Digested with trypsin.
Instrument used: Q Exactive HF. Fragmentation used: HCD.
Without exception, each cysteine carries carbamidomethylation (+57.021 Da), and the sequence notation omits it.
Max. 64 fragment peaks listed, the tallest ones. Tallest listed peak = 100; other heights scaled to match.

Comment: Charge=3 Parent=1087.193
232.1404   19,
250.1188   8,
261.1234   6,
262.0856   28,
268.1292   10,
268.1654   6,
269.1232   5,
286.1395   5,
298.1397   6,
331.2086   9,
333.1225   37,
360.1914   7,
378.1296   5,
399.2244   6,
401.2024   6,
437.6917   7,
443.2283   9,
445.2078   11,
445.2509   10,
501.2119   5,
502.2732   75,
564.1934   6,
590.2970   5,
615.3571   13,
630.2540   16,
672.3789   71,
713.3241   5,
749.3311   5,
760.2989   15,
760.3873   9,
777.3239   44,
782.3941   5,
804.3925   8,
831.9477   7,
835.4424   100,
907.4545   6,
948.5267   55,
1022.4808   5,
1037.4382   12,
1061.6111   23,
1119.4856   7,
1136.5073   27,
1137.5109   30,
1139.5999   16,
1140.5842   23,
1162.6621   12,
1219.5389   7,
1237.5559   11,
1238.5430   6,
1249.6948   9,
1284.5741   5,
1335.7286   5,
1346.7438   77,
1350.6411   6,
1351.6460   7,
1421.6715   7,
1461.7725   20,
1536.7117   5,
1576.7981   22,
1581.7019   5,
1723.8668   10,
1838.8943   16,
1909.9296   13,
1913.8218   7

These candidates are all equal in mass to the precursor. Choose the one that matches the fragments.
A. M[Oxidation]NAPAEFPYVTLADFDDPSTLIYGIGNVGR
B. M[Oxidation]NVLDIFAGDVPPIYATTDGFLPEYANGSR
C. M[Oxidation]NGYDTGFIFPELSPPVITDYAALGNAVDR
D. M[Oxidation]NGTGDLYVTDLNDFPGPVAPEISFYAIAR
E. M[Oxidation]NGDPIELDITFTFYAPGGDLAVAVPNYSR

A

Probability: 0.99
Labelled peaks:
y2 232.1404
y3 331.2086
y4 445.2509
y5 502.2732
y6 615.3571
y7 672.3789
y8 835.4424
y9 948.5267
y10 1061.6111
y11 1162.6621
y12 1249.6948
y13 1346.7438
y14 1461.7725
y15 1576.7981
y16 1723.8668
y17 1838.8943
y18 1909.9296
b2 262.0856
b3 333.1225
b5 501.2119
b6 630.2540
b7 777.3239
b9 1037.4382
b10 1136.5073
b11 1237.5559
b12 1350.6411
b13 1421.6715
b14 1536.7117
b17 1913.8218
b3-CH4SO 269.1232
b7-CH4SO 713.3241
b7-NH3 760.2989
b10-NH3 1119.4856
b11-H2O 1219.5389
a7 749.3311
internal PY 261.1234
internal PST-H2O 268.1292
internal PST 286.1395
internal PAE 298.1397
internal PYV 360.1914
internal DFD 378.1296
internal PSTL 399.2244
internal TLAD 401.2024
internal PAEF 445.2078
b10 M+1 1137.5109
b12 M+1 1351.6460